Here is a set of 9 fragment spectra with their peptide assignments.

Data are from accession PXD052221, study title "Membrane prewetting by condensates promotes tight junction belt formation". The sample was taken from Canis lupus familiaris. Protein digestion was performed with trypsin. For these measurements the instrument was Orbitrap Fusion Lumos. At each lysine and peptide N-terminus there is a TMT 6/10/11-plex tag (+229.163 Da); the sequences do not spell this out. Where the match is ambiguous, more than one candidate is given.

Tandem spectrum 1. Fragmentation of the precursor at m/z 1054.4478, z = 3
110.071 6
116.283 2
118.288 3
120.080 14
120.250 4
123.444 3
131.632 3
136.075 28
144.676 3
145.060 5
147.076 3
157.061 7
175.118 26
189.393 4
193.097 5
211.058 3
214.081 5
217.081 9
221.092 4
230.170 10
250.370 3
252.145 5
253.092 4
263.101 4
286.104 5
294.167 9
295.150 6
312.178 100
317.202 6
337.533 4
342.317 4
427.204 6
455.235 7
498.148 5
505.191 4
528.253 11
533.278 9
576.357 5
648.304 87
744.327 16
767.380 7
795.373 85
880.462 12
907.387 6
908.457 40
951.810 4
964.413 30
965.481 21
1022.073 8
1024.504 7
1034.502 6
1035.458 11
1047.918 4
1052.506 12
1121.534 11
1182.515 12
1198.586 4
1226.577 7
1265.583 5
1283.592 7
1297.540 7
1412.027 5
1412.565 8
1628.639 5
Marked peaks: y1 +R 175.118 | y2 +H 312.178 | y3 +D 427.204 | y4 +T 528.253 | y6 +SE 744.327 | y7 +Y 907.387 | y8 +G 964.413 | y9 +A 1035.458 | y10 +F 1182.515 | y11 +D 1297.540 | y12 +D 1412.565 | y14 +SE 1628.639 | b1 +S 317.202 | b3 +SE 533.278 | b4 +D 648.304 | b5 +F 795.373 | b6 +L 908.457 | b7 +G 965.481 | b8 +S 1052.506 | b10 +SS 1226.577 | b11 +G 1283.592 | y2-H2O 294.167 | y2-NH3 295.150 | b8-H2O 1034.502 | b9-H2O 1121.534 | b11-H2O 1265.583 | a5 767.380 | a6 880.462 | a10 1198.586 | internal-GS 145.060 | internal-GY-CO 193.097 | internal-SE 217.081 | internal-GY 221.092 | internal-DH 253.092 | internal-DF 263.101 | imm. H 110.071 | imm. F 120.080 | imm. Y 136.075 | whole tag 230.170
Likeliest peptide: SSEDFLGSSSGYSSEDDFAGYSETDHR (confidence 0.99)
Molecular formula: C130[13C]4H190N33[15N]O55
Order not shown by the fragments: S2-E3, Y12-S13, S14-E15, S22-E23

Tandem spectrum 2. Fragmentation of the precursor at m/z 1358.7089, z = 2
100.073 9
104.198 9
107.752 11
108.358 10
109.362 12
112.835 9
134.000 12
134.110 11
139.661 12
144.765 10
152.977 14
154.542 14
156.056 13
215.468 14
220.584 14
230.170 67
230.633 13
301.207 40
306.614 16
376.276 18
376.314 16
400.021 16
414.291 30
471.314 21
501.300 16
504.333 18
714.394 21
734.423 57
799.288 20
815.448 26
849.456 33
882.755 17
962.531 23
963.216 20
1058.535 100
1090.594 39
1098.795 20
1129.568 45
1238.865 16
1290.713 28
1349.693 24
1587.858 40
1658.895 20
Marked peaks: y1 +K 376.276 | y2 +Q 504.333 | y4 +TE 734.423 | y5 +D 849.456 | y6 +I 962.531 | y7 +Q 1090.594 | y9 +TV 1290.713 | y12 +PEA 1587.858 | y13 +A 1658.895 | b1 +A 301.207 | b2 +L 414.291 | b3 +G 471.314 | b5 +NE 714.394 | b6 +T 815.448 | b8 +QD 1058.535 | b9 +A 1129.568 | parent-H2O^2 1349.693 | whole tag 230.170
Likeliest peptide: ALGNETQDAPEATVQIDTEQK (confidence 0.99)
Molecular formula: C109[13C]8H192N28[15N]2O43
Order not shown by the fragments: N4-E5, Q7-D8, P10-A12, T13-V14, T18-E19

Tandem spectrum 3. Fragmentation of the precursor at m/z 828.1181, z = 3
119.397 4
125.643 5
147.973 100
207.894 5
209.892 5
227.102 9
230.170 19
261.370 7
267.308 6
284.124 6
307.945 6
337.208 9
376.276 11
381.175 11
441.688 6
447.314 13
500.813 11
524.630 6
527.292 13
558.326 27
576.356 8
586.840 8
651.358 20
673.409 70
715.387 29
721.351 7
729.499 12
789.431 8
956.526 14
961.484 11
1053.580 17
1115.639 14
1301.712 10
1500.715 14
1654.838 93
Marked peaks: y1 +K 376.276 | y2 +A 447.314 | y3 +E 576.356 | y4 +P 673.409 | y4^2 337.208 | y7 +GPE 956.526 | y8 +P 1053.580 | y8^2 527.292 | b3 +KAA 729.499 | b6^2 +AAE 500.813 | b7 +D 1115.639 | b7^2 558.326 | b8^2 +G 586.840 | b9 +E 1301.712 | b9^2 651.358 | b10^2 +Q 715.387 | internal-PE 227.102 | internal-GPE 284.124 | internal-PGPE 381.175 | whole tag 230.170
Likeliest peptide: KAAAAEDGEQPGPEPEAK (confidence 0.99)
Molecular formula: C99[13C]12H179N24[15N]3O36
Order not shown by the fragments: K1-A3, A4-E6, G12-E14

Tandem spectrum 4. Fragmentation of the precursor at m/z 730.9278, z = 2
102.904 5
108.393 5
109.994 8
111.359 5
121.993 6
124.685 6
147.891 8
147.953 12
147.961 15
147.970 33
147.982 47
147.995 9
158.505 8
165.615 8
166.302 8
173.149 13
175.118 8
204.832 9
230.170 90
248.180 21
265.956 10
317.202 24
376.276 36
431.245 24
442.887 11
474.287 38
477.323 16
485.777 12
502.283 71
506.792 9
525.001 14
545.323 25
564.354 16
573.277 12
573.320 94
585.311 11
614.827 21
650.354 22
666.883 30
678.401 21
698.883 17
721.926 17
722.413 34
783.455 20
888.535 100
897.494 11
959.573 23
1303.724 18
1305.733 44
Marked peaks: y1 +K 376.276 | y2 +T 477.323 | y3 +S 564.354 | y4 +N 678.401 | y6 +PL 888.535 | y7 +A 959.573 | b1 +S 317.202 | b2 +N 431.245 | b3 +A 502.283 | b4 +A 573.320 | b6 +PL 783.455 | b7 +N 897.494 | a3 474.287 | a4 545.323 | parent-H2O^2 721.926 | parent-NH3^2 722.413 | whole tag 230.170
Likeliest peptide: SNAAPLNSTK (confidence 0.99)
Molecular formula: C57[13C]8H111N15[15N]2O20
Order not shown by the fragments: P5-L6

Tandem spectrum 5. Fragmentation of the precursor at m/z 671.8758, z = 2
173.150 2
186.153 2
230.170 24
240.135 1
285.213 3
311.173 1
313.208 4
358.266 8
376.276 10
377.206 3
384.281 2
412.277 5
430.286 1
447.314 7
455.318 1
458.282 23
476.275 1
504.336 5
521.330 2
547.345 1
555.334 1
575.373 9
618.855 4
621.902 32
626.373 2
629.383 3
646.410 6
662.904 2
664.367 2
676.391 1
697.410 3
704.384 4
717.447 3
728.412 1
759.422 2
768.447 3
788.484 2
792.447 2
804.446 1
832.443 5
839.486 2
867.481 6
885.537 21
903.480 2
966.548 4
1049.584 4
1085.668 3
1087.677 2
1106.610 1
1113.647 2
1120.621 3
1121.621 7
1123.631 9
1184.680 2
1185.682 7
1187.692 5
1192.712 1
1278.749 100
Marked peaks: y1 +K 376.276 | y2 +A 447.314 | y3 +Q 575.373 | y5 +YE 867.481 | y6 +V 966.548 | b1 +M(ox) 377.206 | b2 +V 476.275 | y1-H2O 358.266 | y2-NH3 430.286 | b2-CH4SO 412.277 | b4-CH4SO 704.384 | b5-CH4SO 832.443 | b6-CH4SO 903.480 | whole tag 230.170
Likeliest peptide: M(ox)VYEQAK (confidence 0.90)
Molecular formula: C54[13C]8H101N11[15N]2O17S
Order not shown by the fragments: Y3-E4

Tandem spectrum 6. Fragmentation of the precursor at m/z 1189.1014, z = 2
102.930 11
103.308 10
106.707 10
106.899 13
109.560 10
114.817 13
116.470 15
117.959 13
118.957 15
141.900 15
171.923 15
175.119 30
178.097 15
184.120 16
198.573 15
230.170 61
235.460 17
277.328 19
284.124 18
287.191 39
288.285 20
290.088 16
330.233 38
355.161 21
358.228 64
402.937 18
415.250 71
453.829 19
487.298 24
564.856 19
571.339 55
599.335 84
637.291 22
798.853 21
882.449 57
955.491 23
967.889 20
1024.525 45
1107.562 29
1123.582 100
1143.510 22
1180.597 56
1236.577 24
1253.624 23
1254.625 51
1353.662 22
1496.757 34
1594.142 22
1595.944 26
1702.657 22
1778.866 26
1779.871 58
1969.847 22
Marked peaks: y1 +R 175.119 | y4 +QAL 487.298 | y9 955.491 | y11 +PA 1123.582 | y13 +TE 1353.662 | y18 1778.866 | b1 +G 287.191 | b2 +A 358.228 | b3 +G 415.250 | b5 +PS 599.335 | b8 +PGE 882.449 | b10 +AA 1024.525 | b11-H2O 1107.562 | a2 330.233 | a5 571.339 | internal-PGE 284.124 | internal-PQE 355.161 | whole tag 230.170
Likeliest peptide: GAGPSPGEAATEPAGGPQEQALR (confidence 0.90)
Molecular formula: C97[13C]4H162N29[15N]O36
Order not shown by the fragments: P4-S5, P6-E8, T11-E12, P13-A14, G15-E19, Q20-L22

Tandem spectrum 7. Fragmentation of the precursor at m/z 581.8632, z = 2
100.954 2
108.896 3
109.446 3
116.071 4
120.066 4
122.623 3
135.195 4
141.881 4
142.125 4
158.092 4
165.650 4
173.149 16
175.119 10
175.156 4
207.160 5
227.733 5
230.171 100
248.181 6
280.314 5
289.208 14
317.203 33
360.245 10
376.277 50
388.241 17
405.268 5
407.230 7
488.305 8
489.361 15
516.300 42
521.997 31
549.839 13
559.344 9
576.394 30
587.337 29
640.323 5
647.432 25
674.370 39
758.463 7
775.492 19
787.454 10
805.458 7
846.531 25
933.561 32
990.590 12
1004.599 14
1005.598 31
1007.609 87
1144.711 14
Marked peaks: y1 +K 376.277 | y2 +L 489.361 | y3 +S 576.394 | y4 +A 647.432 | y5 +Q 775.492 | y6 +A 846.531 | b1 +S 317.203 | b2 +A 388.241 | b3 +Q 516.300 | b4 +A 587.337 | b5 +S 674.370 | b6 +L 787.454 | y5-NH3 758.463 | a1 289.208 | a2 360.245 | a3 488.305 | a4 559.344 | whole tag 230.171
Likeliest peptide: SAQASLK (confidence 0.99)
Molecular formula: C45[13C]8H93N11[15N]2O15
Order not shown by the fragments: none

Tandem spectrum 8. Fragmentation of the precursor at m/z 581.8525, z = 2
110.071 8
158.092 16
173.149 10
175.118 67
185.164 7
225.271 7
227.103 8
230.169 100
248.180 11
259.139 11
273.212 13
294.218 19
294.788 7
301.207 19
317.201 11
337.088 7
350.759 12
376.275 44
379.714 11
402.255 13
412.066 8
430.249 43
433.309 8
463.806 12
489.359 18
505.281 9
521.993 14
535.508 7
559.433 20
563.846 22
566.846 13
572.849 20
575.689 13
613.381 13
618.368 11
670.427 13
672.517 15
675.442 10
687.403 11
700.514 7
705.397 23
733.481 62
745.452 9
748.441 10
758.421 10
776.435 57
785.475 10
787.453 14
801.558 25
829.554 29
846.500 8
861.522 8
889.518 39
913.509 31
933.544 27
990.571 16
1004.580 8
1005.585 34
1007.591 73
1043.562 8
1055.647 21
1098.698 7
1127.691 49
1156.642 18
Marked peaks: y1 +R 175.118 | y7 745.452 | y8 +T 846.500 | b1 +S 317.201 | b3 +TS 505.281 | b4 +L 618.368 | b5 +S 705.397 | b6 +A 776.435 | b7 +L 889.518 | y1-NH3 158.092 | b6-H2O 758.421 | a6 748.441 | a7 861.522 | parent-H2O^2 572.849 | whole tag 230.169
Likeliest peptide: STSLSALVR (confidence 0.99)
Molecular formula: C47[13C]4H92N13[15N]O16
Order not shown by the fragments: none

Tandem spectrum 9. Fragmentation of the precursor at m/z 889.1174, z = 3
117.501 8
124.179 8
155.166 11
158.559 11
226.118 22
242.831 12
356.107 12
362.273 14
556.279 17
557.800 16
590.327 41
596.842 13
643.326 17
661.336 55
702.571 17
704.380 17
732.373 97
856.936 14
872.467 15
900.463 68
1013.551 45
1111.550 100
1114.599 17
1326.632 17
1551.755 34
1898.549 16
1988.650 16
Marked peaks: y6 590.327 | y11 1111.550 | y11^2 556.279 | y13 +SQ 1326.632 | y15 +PQ 1551.755 | b4 661.336 | b5 +A 732.373 | b7 +PA 900.463 | b8 +I 1013.551 | b9 +T 1114.599 | b4-H2O 643.326 | a5 704.380 | a7 872.467 | internal-PQ 226.118
Likeliest peptide: DSTQAPAITPQSQPAHTDSSAAVR (confidence 0.90)
Molecular formula: C108[13C]4H182N33[15N]O41
Order not shown by the fragments: D1-Q4, P6-A7, P10-Q11, S12-Q13, P14-D18, S19-R24